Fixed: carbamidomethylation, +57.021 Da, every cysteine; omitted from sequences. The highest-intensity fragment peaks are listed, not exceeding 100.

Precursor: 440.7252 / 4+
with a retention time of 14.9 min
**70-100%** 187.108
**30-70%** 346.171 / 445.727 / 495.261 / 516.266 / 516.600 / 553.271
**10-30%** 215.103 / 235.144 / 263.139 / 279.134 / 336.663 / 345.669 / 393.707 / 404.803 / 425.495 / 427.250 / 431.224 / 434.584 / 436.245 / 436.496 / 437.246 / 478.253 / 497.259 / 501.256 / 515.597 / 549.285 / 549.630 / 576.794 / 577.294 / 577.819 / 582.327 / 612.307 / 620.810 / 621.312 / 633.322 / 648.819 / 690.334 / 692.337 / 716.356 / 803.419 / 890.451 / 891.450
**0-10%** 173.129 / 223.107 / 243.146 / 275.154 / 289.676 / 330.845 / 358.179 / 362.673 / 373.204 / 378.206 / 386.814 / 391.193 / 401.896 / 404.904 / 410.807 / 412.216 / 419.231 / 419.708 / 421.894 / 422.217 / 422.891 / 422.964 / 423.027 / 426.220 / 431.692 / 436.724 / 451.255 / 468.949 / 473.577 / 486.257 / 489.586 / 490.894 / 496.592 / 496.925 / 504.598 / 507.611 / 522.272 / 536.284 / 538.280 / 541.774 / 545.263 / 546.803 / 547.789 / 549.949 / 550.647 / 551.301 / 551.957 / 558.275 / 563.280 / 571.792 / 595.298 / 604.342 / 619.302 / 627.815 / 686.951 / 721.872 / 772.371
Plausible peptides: no confident match
Observed mass: 1758.872 Da

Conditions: This sample is of Homo sapiens origin. Cell lysis in urea, trypsin or Lys-C digestion (S-Trap), optional Ke-GG antibody enrichment of ubiquitin remnant peptides or high-pH StageTip fractionation; nanoLC C18 120 min gradient on Orbitrap Fusion Lumos, DDA with 500K MS1 for NeuCode quantification. Sample conditions: treatment: vehicle (DMSO). Proteolysis was carried out with trypsin. The peptide ions were fragmented by HCD; the mass spectrometer was Orbitrap Fusion Lumos.